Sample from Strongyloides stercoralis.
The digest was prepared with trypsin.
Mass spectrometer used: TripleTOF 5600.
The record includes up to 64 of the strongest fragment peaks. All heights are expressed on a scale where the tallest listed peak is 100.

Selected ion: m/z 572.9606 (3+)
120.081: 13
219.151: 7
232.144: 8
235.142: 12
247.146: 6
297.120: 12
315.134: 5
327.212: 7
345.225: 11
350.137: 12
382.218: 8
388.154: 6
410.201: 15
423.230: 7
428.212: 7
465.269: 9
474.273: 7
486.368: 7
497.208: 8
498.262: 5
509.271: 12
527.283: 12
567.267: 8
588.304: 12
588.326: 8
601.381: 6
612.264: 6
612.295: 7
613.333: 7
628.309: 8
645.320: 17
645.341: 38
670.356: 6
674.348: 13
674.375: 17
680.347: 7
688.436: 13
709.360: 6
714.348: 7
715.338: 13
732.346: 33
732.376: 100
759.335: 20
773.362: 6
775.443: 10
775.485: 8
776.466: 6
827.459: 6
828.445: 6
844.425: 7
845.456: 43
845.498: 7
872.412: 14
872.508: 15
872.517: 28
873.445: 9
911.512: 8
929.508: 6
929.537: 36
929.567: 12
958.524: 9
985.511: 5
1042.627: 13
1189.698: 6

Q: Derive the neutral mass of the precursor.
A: Neutral mass: 1715.860 Da; formula: (m/z − 1.00728) × 3.

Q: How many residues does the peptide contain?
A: Residue count: 15.

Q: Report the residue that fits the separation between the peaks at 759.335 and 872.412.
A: The two peaks differ by 113.077; this matches leucine or isoleucine (L/I), residue mass 113.084.

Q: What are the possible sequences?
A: VYSDFFLLSGNEIGR
P(correct): 0.99

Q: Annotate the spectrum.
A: [(120.08, "F immonium"), (232.14, "y2"), (235.14, "a2"), (345.23, "y3"), (350.14, "int(SDF)"), (423.23, "y8^2"), (474.27, "y4"), (497.21, "int(SDFF)"), (588.30, "y5"), (612.26, "b5"), (628.31, "y6-17"), (645.34, "y6"), (714.35, "y7-18"), (715.34, "y7-17"), (732.38, "y7"), (759.34, "b6"), (844.43, "a7"), (845.46, "y8"), (872.41, "b7"), (958.52, "y9"), (985.51, "b8")]

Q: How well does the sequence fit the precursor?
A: By calculation the m/z is 572.9579, which means an error of +4.7 ppm.

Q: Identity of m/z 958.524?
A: Assignment for m/z 958.524: y9, i.e. the last 9 residues (LLSGNEIGR), charge 1+.

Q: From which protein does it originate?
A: F-ATPase gamma subunit (A0AAF5CS97), residues 170 to 184; the same sequence is also encoded elsewhere (other genes: 1).

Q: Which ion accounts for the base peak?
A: The peak at m/z 732.376 is the ion y7, which here means the last 7 residues (SGNEIGR), charge 1+.